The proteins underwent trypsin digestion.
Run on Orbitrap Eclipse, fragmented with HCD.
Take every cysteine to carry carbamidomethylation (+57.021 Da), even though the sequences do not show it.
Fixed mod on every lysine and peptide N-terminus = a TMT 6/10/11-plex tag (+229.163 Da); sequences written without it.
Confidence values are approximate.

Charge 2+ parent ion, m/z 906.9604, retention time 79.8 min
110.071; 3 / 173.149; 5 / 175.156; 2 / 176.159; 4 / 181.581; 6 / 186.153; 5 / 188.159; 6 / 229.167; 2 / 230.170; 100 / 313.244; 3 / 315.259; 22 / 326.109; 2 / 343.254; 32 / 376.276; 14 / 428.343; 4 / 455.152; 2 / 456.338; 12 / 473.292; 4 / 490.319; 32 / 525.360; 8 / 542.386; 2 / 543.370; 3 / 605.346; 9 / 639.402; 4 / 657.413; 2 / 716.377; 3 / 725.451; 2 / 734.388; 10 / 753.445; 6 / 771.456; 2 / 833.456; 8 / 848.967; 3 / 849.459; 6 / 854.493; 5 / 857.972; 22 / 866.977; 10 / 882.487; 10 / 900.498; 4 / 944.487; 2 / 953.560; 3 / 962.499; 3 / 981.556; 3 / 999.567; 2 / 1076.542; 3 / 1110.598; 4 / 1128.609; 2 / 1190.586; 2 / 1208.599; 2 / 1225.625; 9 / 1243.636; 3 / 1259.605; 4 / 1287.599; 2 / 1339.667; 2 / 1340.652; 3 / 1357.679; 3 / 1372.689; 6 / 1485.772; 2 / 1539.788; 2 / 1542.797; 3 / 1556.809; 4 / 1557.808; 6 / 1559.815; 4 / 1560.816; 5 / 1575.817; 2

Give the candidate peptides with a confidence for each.
* LLS[Phospho]NNEVEDNK - 0.99

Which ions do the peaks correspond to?
cleaved tag 230.17, a1 315.26, b1 343.25, y1 376.28, a2 428.34, b2 456.34, y2-NH3 473.29, y2 490.32, b3-H3PO4 525.36, y3 605.35, b4-H3PO4 639.40, y4-H2O 716.38, y4 734.39, b5-H3PO4 753.45, y5 833.46, parent-H3PO4++ 857.97, b6-H3PO4 882.49, y6-H2O 944.49, y6 962.50, b7-H3PO4 981.56, y7 1076.54, b8-H3PO4 1110.60, y8 1190.59, b9-H3PO4 1225.63, y9-H3PO4 1259.61, b10-H3PO4 1339.67, y10-H3PO4 1372.69

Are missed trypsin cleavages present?
It has none.

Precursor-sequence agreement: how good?
theoretical_mz=906.9609; error=-0.5 ppm.

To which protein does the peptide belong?
Proline--tRNA ligase (proRS, Q8I5R7), residues 235 to 245.

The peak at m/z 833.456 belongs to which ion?
The ion observed at m/z 833.456 is y5. It represents the last 5 residues (VEDNK), charge 1+.